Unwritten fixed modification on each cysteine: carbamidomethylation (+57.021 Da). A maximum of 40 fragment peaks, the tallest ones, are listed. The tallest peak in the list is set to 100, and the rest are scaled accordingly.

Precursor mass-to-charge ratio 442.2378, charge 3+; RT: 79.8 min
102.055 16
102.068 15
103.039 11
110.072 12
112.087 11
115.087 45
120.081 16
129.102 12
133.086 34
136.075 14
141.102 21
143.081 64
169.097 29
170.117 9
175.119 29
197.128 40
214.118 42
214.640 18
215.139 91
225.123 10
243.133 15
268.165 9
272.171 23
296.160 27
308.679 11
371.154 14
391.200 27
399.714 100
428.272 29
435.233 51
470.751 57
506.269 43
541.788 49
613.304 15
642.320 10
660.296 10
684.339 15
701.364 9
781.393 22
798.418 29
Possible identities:
1. ELAAAAPASDRPR (confident)
Monoisotopic mass: 1323.6895 Da
Precursor error: +1.6 ppm
Intensity explained: 82%
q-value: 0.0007
Protein: Small ribosomal subunit protein uS3 (rpsC, A0QSD7)
Taxon: Mycolicibacterium smegmatis
Interpreted peaks: 102.055 is a1; 112.087 is imm. R-NH3; 115.087 is int AA-CO; 141.102 is int AP-CO; 143.081 is int AA; 169.097 is int AP; 175.119 is y1; 214.118 is int AAA; 214.640 is y3++; 215.139 is a2; 225.123 is b2-H2O; 243.133 is b2; 272.171 is y2; 296.160 is b3-H2O; 371.154 is int PASD; 391.200 is y7-NH3++; 399.714 is y7++; 428.272 is y3; 435.233 is y8++; 470.751 is y9++; 506.269 is y10++; 541.788 is y11++; 613.304 is y5-NH3; 684.339 is y6-NH3; 701.364 is y6; 781.393 is y7-NH3; 798.418 is y7

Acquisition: Species: Mycolicibacterium smegmatis MC2 155. Sample conditions: strain: MC2155; treatment: anti-FLAG co-immunoprecipitation. Proteins were cut into peptides with trypsin. Recorded on Q Exactive.